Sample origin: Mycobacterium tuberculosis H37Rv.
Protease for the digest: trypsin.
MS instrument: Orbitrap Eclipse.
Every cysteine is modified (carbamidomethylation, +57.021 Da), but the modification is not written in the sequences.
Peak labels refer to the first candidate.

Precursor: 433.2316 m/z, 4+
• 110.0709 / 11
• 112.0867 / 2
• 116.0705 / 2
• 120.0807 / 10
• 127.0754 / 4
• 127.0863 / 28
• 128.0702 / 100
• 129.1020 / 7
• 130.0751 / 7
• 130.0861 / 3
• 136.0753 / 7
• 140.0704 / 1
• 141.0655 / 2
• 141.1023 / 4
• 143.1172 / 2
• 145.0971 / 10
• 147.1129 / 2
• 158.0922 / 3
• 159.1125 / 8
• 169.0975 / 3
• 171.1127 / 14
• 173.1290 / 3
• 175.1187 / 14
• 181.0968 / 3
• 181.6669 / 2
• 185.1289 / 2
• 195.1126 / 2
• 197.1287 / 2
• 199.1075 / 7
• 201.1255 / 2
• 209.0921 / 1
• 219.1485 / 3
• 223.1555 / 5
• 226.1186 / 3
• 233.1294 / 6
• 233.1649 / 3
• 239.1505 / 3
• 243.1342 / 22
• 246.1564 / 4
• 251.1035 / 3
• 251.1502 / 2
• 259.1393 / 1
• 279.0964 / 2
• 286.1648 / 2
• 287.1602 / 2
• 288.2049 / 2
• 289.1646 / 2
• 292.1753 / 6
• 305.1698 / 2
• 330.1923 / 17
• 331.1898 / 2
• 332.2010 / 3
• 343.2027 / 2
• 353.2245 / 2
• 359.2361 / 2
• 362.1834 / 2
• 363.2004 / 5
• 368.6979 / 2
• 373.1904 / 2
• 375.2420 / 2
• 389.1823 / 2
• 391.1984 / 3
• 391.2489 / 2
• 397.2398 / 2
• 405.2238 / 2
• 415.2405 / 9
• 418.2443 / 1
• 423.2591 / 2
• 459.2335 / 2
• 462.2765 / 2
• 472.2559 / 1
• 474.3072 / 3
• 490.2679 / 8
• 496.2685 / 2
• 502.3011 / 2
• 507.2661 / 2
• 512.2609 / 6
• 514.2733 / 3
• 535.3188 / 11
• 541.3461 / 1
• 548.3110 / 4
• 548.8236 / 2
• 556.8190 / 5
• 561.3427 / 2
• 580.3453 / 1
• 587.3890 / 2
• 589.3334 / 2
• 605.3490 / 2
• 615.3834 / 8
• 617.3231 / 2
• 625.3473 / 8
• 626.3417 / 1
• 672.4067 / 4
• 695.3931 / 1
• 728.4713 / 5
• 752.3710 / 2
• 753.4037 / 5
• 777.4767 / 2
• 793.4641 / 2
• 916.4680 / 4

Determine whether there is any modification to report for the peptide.
No, there is none to report.

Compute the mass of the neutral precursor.
First m/z − 1.00728, then × 4: 1728.897 Da.

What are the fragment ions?
ion	m/z
Imm-H	110.07
Imm-R-NH3	112.09
Imm-F	120.08
Imm-Y	136.08
y1-NH3	158.09
y1	175.12
b2-H2O	226.12
y2	246.16
b5-H2O^2	286.16
a3	363.20
b3-H2O	373.19
internal QPY	389.18
b3	391.20
a4	462.28
b4-H2O	472.26
b4	490.27
y12^3	496.27
y8^2	507.27
y4	512.26
a5	561.34
b5	589.33
y5	625.35
y6	753.40
y7	916.47

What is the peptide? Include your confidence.
KDFVVQPYQIHEAR
Assignment confidence: 99%
Close rivals: -

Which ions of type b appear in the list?
b3, b4 and b5.

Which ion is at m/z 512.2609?
Peak m/z 512.2609 -> y4: the last 4 residues (HEAR), charge 1+.

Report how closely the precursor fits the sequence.
Error in ppm: +1.5 (calculated m/z 433.2310).

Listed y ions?
y1, y2, y4, y5, y6, y7, y8 and y12.